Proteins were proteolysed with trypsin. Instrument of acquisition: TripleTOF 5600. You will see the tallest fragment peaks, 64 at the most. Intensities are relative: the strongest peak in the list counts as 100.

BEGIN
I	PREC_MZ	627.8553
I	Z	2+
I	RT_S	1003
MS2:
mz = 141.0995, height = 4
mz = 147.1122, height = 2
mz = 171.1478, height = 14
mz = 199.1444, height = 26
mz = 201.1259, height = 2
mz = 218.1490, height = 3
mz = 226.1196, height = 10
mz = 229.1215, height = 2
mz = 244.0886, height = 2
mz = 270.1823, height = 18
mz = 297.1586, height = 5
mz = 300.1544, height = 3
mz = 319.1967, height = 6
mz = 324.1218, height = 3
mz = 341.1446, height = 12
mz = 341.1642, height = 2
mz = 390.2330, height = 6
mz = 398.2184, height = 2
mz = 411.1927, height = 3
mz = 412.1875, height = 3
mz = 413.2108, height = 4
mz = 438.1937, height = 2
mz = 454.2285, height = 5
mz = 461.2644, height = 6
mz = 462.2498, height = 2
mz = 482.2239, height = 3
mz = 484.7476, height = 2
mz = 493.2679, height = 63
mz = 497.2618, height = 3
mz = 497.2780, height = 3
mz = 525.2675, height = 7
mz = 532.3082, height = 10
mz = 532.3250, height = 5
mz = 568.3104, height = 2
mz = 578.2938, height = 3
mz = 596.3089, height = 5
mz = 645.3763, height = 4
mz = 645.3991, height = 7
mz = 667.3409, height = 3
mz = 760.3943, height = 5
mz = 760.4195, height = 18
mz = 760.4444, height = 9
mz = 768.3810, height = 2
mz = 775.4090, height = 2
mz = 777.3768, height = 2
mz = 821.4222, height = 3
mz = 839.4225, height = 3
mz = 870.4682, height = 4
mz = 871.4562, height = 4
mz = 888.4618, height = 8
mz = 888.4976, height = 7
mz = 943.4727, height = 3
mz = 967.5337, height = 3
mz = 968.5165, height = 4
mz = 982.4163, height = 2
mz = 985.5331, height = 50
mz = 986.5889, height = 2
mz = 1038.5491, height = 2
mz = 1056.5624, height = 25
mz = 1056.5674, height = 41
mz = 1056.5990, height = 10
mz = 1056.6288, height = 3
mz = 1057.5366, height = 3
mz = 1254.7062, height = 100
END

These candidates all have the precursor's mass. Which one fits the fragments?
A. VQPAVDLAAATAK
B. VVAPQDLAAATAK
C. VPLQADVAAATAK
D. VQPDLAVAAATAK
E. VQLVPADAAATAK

B, VVAPQDLAAATAK. Matched fragment ions of the b and y series: 8 for A, 13 for B, 6 for C, 6 for D and 6 for E.

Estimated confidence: 99%
Fragment ions:
mz,ion
147.1122,y1
171.1478,a2
199.1444,b2
201.1259,y2-NH3
218.1490,y2
226.1196,int. PQ
229.1215,int. DL
244.0886,int. QD
270.1823,b3
297.1586,int. APQ
300.1544,int. DLA
319.1967,y3
341.1446,int. PQD
390.2330,y4
412.1875,int. APQD
454.2285,int. PQDL
461.2644,y5
484.7476,y10-NH3^2+
493.2679,y10^2+
525.2675,int. PQDLA
532.3082,y6
596.3089,int. PQDLAA
645.3991,y7
760.4195,y8
870.4682,y9-H2O
871.4562,y9-NH3
968.5165,y10-NH3
985.5331,y10
1038.5491,y11-H2O
1056.5674,y11
1254.7062,precursor